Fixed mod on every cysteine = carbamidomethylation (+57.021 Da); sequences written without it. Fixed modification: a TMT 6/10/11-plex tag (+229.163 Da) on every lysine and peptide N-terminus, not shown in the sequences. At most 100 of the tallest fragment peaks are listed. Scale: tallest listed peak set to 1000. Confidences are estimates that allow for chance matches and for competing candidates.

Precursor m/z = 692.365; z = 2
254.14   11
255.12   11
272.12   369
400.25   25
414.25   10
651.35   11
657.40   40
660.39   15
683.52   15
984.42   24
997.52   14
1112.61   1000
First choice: GLPWQGEDPR
How sure: 0.90
Chemical formula: C59[13C]4H95N16[15N]O18
Monoisotopic mass: 1382.7146 Da
Matched intensity: 93%
Ion assignments:
* 254.14 = y2-H2O
* 272.12 = y2
* 400.25 = b2
* 984.42 = y8
* 997.52 = b7
* 1112.61 = b8

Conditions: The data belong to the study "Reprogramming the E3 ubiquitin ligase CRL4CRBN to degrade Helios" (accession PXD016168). Sample organism: Homo sapiens. Recorded for this sample: run type: fraction series; strain: Jurkat; material: cells; health: T-cell acute lymphoblastic leukemia cell line; time: 4 hours; tmt channels: vehicle (DMSO) x3, ALV1 1 µM, ALV2 1 µM; fraction: 6. Digestion enzyme: trypsin. For these measurements the instrument was Orbitrap Fusion Lumos and fragmentation was done by CID. Fragments were measured at unit resolution, so match them within 0.5 m/z.